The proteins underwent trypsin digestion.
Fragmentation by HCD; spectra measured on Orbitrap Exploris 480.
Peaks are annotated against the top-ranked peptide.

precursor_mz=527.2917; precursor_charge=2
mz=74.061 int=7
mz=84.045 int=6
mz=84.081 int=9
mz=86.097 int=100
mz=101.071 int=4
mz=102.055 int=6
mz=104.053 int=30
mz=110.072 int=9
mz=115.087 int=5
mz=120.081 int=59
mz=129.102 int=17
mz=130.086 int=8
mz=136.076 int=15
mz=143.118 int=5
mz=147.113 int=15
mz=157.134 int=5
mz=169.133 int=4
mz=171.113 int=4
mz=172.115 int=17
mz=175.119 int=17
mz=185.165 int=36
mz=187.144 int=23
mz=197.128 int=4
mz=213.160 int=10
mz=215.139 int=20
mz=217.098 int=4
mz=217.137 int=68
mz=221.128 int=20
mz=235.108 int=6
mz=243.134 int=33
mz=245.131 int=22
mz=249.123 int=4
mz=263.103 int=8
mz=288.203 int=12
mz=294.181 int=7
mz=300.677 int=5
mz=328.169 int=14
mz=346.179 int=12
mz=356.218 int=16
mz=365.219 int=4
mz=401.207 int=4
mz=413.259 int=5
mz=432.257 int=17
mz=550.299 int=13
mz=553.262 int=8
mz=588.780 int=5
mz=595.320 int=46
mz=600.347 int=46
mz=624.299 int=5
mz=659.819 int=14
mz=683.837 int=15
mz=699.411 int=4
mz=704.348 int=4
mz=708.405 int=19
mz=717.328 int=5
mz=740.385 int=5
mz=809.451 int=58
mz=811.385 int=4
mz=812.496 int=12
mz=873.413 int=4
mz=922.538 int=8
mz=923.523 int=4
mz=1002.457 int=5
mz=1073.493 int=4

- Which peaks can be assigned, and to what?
  y1 at 175.119; y4 at 432.257; y5 at 595.320; y6 at 708.405; y7 at 809.451; y8 at 922.538; b2 at 245.131; b3 at 346.179; b3-H2O at 328.169; a2 at 217.137; internal LT-CO at 187.144; internal LT-H2O at 197.128; internal LT at 215.139; imm(T) at 74.061; imm(L/I) at 86.097; imm(M) at 104.053; imm(Y) at 136.076

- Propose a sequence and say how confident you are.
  {"MLTIYGVTR": "firm, 99%"}

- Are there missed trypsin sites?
  Missed sites: 0.

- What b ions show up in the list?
  b2 and b3.